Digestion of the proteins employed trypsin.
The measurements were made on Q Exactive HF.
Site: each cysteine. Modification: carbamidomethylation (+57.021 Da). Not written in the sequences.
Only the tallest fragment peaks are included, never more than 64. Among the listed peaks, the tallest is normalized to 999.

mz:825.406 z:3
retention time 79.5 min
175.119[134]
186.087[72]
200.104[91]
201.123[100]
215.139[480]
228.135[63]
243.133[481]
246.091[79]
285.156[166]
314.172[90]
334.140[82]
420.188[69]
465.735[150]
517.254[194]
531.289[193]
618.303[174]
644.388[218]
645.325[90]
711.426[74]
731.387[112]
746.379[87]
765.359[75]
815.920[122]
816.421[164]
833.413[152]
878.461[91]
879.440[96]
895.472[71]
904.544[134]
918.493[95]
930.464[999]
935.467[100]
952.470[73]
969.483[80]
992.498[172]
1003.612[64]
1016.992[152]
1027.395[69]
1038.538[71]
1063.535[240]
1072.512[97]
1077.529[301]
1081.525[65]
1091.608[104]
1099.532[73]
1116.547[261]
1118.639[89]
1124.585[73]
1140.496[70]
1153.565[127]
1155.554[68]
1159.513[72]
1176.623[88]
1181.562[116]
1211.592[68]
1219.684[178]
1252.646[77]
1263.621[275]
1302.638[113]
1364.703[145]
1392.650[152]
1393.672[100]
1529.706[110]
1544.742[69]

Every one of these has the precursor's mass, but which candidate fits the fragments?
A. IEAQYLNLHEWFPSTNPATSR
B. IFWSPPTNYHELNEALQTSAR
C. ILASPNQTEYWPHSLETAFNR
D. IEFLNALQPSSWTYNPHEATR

The peptide is IEAQYLNLHEWFPSTNPATSR (A).

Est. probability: 99%
Fragment ions: y1 at 175.12 | internal-AQ at 200.10 | a2 at 215.14 | internal-LN at 228.14 | b2 at 243.13 | b3 at 314.17 | y9^2 at 465.74 | y5 at 531.29 | y6 at 645.33 | y7 at 746.38 | y13^2 at 765.36 | y8 at 833.41 | y9 at 930.46 | y16^2 at 935.47 | y17^2 at 1016.99 | y18-NH3^2 at 1072.51 | y10 at 1077.53 | y19^2 at 1116.55 | b10 at 1211.59 | y11 at 1263.62 | y12 at 1392.65 | y13 at 1529.71 | b12 at 1544.74